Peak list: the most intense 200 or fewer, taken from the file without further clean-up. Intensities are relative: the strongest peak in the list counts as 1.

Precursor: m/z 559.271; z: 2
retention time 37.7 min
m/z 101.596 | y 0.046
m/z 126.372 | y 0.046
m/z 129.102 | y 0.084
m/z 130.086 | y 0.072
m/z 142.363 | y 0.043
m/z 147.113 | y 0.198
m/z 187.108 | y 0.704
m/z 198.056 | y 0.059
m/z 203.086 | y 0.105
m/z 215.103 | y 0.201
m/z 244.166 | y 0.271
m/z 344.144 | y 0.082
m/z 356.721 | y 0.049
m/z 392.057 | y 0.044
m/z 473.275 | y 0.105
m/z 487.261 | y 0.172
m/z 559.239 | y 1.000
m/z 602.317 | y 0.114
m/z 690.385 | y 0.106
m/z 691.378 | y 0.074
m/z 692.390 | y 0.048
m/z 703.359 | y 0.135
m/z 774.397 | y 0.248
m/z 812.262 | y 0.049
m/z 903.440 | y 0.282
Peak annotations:
- 187.108: a_2
- 903.440: y_9
- 244.166: y_2
- 774.397: y_8
- 215.103: b_2
- 147.113: y_1
- 703.359: y_7
- 602.317: y_6
- 473.275: y_5
- 129.102: y_1-H2O
- 344.144: b_3
- 130.086: y_1-NH3
Ranking:
- DVEATETGAPK (prob. 0.99)
Matched intensity: 58%
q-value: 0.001
Organism: Saccharomyces cerevisiae
Neutral mass: 1116.527 Da
Termini: one end was not made by the enzyme

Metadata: Sample origin: Saccharomyces cerevisiae. Experimental condition: material: mitochondria. Proteins were cut into peptides with trypsin. Acquisition instrument: Orbitrap Exploris 480.